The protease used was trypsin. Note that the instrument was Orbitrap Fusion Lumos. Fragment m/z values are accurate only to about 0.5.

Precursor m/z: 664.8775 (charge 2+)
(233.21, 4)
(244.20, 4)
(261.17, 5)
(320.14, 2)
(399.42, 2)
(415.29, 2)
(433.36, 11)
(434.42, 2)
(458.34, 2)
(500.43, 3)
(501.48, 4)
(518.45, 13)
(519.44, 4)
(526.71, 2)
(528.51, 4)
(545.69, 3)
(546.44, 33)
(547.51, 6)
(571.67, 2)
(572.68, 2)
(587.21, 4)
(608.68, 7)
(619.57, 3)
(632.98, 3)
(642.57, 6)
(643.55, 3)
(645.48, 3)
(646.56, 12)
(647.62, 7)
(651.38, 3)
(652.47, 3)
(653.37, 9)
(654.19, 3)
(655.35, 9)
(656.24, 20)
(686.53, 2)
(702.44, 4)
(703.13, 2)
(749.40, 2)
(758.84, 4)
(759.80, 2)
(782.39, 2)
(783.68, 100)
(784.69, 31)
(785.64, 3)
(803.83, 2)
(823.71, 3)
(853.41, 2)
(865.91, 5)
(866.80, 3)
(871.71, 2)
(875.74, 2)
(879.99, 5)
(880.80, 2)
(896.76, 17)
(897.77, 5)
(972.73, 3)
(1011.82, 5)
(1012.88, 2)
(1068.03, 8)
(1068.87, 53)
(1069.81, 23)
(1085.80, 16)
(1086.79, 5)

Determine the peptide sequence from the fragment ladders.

Precursor record: m/z 664.8775 | charge 2+ | neutral mass 1327.740 Da.

Beginning at water plus a proton (19.018), read the y ions from the C-terminus:
y 571.67: +552.65 = a gap, not read here
y 686.53: +114.86 = D
y 783.68: +97.15 = P
y 896.76: +113.08 = L/I
y 1011.82: +115.06 = D
y 1068.87: +57.05 = G
From the final y ion to the whole peptide (MH+): 259.88 = a gap (could be E + M, or F + L/I, or L/I + M(+15.99), or P + Y, in either order)

b ladder from the N-terminus, baseline proton = 1.007:
b 433.36: +432.35 = a gap, not read here
b 546.44: +113.08 = L/I
b 643.55: +97.11 = P
b 871.71: +228.16 = a gap (could be D + L/I, or E + V, or M + P, or N + N, in either order)
b 972.73: +101.02 = T
b 1085.80: +113.07 = L/I
What remains between the final b ion and the whole peptide (MH+, less water)? 224.94 = a gap (could be K/Q + P, in either order)

Given the precursor mass, the b ion at 871.71 and the y ion at 571.67 break bonds that are 113.62 apart: L/I

Putting the steps together: [gap 259.88]GDLPDLTL[gap 224.94]. This is not a full sequence. Read L as L or I.

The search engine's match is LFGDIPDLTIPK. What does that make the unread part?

259.88 Da is LF, whose residues add up to 260.152.
224.94 Da is PK, whose residues add up to 225.148.
Total: 1327.739 Da calculated, 1327.740 Da from the precursor.

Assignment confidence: almost certain
Fragment annotation: 415.29 (b4-18), 433.36 (b4), 434.42 (b4 13C), 518.45 (a5), 528.51 (b5-18), 546.44 (b5), 547.51 (b5 13C), 571.67 (y5), 643.55 (b6), 656.24 (parent-18^2), 686.53 (y6), 783.68 (y7), 784.69 (y7 13C), 871.71 (b8), 896.76 (y8), 897.77 (y8 13C), 972.73 (b9), 1011.82 (y9), 1012.88 (y9 13C), 1068.87 (y10), 1069.81 (y10 13C), 1085.80 (b10), 1086.79 (b10 13C)